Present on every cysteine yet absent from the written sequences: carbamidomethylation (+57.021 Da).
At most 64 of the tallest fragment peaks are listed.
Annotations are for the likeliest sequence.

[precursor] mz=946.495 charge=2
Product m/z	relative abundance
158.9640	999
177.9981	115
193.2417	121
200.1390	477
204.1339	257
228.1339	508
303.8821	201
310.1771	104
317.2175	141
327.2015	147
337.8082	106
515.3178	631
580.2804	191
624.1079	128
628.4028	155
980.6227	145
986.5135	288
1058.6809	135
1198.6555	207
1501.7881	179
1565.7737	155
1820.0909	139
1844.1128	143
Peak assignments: [(204.13, "y2"), (317.22, "y3"), (515.32, "y5"), (628.40, "y6"), (986.51, "y9"), (1198.66, "y11"), (1565.77, "y14"), (228.13, "b2"), (327.20, "b3"), (1501.79, "y14-64"), (310.18, "b3-17"), (200.14, "a2")]
Possible peptides:
1. NLVGYM(ox)IVENDLPTLGK (0.99)
Monoisotopic mass: 1890.9761 Da
Bonds covered: 8 of 16
Source protein: Uncharacterized protein (NVIE_005910, A0A060HGU1)
Protein's organism: Nitrososphaera viennensis
Residues whose order the peaks leave open: N1-L2, G4-M6, I7-V8, E9-D11, P13-T14, G16-K17

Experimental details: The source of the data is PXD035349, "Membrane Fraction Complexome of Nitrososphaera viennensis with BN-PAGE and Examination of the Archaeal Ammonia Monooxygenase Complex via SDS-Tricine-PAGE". The sample comes from Nitrososphaera viennensis EN76. Recorded for this sample: strain: EN76; material: membrane fraction; medium: freshwater medium with ammonium chloride and pyruvate; setting: continuous bioreactor culture; extract: n-dodecyl-beta-D-maltoside solubilised membrane proteins, gel bands. Proteins were subjected to digestion with trypsin. Measurements were performed with Q Exactive HF as the instrument. Note that fragments of known charge are reported as if singly charged.